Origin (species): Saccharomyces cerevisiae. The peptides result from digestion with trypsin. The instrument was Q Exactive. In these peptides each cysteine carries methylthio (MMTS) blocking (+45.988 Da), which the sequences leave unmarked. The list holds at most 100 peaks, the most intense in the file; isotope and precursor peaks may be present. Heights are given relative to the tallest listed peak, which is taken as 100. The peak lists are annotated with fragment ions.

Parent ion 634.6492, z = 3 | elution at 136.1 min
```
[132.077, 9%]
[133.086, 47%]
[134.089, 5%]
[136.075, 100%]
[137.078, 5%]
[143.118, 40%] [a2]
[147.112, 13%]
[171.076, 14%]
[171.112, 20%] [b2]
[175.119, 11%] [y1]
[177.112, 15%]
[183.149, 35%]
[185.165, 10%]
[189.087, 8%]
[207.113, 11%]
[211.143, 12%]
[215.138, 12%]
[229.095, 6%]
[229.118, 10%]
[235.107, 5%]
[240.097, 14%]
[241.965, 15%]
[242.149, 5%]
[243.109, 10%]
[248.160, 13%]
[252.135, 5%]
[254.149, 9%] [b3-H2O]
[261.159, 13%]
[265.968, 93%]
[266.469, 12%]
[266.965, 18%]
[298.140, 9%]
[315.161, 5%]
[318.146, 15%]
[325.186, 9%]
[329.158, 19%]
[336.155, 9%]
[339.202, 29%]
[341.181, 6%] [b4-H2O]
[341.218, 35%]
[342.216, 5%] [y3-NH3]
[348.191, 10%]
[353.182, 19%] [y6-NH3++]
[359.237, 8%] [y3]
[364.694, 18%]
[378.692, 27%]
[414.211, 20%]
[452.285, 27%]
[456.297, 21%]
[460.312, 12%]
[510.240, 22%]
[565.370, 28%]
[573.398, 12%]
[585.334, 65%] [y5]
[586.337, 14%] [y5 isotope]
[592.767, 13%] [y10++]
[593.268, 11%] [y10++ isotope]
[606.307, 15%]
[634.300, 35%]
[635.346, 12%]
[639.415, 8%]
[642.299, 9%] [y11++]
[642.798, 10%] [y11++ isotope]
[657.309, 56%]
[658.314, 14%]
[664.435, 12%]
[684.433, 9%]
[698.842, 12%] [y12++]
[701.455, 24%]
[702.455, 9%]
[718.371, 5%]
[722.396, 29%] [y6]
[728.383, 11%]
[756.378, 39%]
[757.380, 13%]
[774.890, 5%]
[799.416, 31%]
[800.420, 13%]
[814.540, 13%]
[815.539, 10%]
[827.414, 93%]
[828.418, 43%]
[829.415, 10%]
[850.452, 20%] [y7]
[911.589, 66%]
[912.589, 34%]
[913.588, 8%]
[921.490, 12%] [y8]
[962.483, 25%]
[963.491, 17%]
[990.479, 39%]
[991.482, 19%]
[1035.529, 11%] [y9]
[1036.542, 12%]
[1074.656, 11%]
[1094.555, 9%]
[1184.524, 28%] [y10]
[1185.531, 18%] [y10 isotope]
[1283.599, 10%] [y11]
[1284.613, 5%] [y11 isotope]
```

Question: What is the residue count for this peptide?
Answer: It contains 17 residues.

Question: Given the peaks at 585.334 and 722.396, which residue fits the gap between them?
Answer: Gap: 137.062 | Match: histidine (H) | Residue mass: 137.059

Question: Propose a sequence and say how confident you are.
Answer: GITSFLVCNAQHPEALR, probability 99%

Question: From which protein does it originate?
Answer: S-adenosyl-L-methionine-dependent tRNA 4-demethylwyosine synthase (TYW1, Q08960), residues 568 to 584.

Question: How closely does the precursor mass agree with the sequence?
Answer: The m/z should be 634.6502 in theory, so the error is -1.6 ppm.